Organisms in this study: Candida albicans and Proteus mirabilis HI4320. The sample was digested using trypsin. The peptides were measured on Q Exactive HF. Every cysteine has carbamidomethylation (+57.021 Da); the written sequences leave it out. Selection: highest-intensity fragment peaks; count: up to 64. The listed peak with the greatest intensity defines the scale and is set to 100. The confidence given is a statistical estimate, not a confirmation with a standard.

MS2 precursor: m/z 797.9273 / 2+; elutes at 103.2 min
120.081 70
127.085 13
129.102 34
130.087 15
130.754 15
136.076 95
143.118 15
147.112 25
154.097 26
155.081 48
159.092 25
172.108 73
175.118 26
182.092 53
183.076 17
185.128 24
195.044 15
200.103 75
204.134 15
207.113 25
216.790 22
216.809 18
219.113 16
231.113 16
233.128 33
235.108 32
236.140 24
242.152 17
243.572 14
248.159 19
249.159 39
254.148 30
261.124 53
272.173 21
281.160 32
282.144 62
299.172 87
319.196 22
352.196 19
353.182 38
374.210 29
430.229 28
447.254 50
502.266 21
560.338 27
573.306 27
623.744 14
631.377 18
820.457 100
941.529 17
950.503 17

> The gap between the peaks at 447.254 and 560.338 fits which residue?
Subtraction gives 113.084, which matches the residue mass of leucine or isoleucine (L/I) (113.084).

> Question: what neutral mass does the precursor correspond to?
Computed: 1593.840 Da. Method: (m/z − 1.00728) × 2.

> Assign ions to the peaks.
y1-H2O+ at 129.102, y1-NH3+ at 130.087, imm. Y at 136.076, y1+ at 147.112, a2+ at 172.108, b2-H2O+ at 182.092, b2-NH3+ at 183.076, b2+ at 200.103, internal AY-CO at 207.113, internal PY-CO at 233.128, internal AY at 235.108, y2+ at 248.159, internal PY at 261.124, b3-H2O+ at 281.160, b3-NH3+ at 282.144, b3+ at 299.172, y3+ at 319.196, b4-H2O+ at 352.196, b4-NH3+ at 353.182, y4-NH3+ at 430.229, y4+ at 447.254, internal PYIQ at 502.266, y5+ at 560.338, y7+ at 820.457

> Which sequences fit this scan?
QAVAYLEPYIQATK [firm]

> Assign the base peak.
m/z: 820.457 | Ion: y7+ | Description: the last 7 residues (PYIQATK), charge 1+

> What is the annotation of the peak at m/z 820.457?
m/z 820.457: y7+, the last 7 residues (PYIQATK), charge 1+.

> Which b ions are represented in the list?
b2 and b3.

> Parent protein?
Methionine synthase (metH, B4EYS2, Proteus mirabilis), residues 724 to 737.